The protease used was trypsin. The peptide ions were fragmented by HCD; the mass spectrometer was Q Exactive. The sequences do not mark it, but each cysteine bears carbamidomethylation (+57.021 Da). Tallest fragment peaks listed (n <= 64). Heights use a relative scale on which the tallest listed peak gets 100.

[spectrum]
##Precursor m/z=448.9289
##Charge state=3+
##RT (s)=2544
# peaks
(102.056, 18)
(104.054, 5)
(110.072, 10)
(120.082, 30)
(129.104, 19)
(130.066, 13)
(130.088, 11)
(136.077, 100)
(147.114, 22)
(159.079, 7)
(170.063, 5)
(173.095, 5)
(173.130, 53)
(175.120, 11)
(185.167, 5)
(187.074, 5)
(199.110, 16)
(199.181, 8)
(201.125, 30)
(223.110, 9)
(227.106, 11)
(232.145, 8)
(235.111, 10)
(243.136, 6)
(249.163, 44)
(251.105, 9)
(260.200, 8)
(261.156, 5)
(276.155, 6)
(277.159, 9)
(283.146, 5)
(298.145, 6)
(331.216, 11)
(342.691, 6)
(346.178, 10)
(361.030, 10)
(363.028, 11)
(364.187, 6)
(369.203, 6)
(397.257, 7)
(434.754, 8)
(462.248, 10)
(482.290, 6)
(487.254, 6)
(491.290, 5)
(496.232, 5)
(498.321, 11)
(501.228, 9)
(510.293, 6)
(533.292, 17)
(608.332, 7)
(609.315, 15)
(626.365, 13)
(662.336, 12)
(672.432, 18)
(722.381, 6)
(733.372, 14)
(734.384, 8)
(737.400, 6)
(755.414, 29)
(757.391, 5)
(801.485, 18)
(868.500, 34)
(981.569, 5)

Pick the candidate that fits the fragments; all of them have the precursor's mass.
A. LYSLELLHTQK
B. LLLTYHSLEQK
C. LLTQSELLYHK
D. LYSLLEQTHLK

Final answer: D, LYSLLEQTHLK. Matches among the b and y ions: 8 for A, 1 for B, 1 for C and 11 for D.

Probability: 99%
Peak annotations: 147.11 y1; 260.20 y2; 397.26 y3; 626.37 y5; 755.41 y6; 868.50 y7; 434.75 y7++; 981.57 y8; 491.29 y8++; 277.16 b2; 364.19 b3; 129.10 y1-H2O; 130.09 y1-NH3; 737.40 y6-H2O; 369.20 y6-H2O++; 482.29 y8-H2O++; 346.18 b3-H2O; 249.16 a2; 173.13 internal SL-CO; 201.13 internal SL; 223.11 internal YS-CO; 243.14 internal LE; 251.11 internal YS; 102.06 immonium E; 110.07 immonium H; 136.08 immonium Y